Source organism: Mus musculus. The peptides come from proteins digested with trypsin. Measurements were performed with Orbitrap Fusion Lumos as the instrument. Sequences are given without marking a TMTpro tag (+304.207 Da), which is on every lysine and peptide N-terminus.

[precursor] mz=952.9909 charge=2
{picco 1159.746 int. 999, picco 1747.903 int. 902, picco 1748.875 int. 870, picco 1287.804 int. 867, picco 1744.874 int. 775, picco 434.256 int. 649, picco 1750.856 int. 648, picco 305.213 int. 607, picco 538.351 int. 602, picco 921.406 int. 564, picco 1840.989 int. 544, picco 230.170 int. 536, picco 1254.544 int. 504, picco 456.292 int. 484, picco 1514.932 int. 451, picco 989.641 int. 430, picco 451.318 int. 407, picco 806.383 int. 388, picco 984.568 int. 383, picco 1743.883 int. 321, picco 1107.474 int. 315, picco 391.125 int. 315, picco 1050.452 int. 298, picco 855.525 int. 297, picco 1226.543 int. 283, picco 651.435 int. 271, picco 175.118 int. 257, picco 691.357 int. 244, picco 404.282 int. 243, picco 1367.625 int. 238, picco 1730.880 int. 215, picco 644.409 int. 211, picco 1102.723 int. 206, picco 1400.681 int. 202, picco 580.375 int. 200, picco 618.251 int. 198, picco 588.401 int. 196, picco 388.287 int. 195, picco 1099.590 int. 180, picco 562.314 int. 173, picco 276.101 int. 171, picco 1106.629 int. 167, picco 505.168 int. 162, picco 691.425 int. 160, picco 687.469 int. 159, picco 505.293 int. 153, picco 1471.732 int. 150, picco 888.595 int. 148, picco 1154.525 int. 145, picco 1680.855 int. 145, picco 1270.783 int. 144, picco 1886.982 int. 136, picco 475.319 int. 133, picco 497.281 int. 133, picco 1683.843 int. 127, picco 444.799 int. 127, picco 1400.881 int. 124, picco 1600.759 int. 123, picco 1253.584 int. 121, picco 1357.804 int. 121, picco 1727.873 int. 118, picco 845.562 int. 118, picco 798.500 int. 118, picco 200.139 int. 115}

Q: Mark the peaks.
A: y(1) = 451.318, y(2) = 538.351, y(3) = 651.435, y(4) = 798.500, y(5) = 855.525, y(6) = 984.568, y(7) = 1099.590, y(10) = 1400.681, y(11) = 1471.732, b(1) = 434.256, b(2) = 505.293, b(3) = 562.314, b(4) = 691.357, b(5) = 806.383, b(6) = 921.406, b(7) = 1050.452, b(8) = 1107.474, b(9) = 1254.544, b(10) = 1367.625, a(9) = 1226.543, cleaved tag = 305.213

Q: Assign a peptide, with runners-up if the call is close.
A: EAGEDN(+0.98)EGFLSK - 99%

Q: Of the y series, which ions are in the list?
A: y1, y2, y3, y4, y5, y6, y7, y10 and y11.

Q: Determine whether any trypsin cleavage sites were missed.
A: None were missed.

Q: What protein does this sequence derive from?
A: DnaJ homolog subfamily A member 3, mitochondrial (Dnaja3, Q99M87), residues 462 to 473.

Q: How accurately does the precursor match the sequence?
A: Using the theoretical m/z of 952.9903, one obtains an error of +0.6 ppm.